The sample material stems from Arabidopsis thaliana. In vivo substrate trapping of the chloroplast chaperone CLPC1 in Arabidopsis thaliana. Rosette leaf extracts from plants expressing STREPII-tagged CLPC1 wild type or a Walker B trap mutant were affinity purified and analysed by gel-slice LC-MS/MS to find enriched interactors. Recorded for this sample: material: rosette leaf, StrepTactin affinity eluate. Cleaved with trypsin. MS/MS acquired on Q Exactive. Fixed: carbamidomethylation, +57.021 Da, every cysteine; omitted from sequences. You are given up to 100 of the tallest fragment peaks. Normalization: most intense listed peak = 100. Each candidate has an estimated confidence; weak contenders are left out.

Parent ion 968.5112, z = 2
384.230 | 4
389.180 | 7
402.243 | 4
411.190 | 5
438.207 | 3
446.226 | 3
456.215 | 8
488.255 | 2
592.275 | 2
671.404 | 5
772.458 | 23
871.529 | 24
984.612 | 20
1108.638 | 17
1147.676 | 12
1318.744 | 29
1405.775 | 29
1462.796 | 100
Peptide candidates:
1) DGSTLGSGNYIVTVGLGTPK | 90%
Monoisotopic mass: 1934.9949 Da; Precursor error: +6.7 ppm; Explained intensity: 85%; Bonds covered: 8 of 19; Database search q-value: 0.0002; Precursor neutral mass: 1935.008 Da; Residues the ladder does not order: D1-L5, G8-N9, V14-K20
Fragment annotation: 671.40 [y7], 772.46 [y8], 871.53 [y9], 984.61 [y10], 1147.68 [y11], 1318.74 [y13], 1405.78 [y14], 1462.80 [y15], 384.23 [y4-H2O], 456.22 [b5-H2O]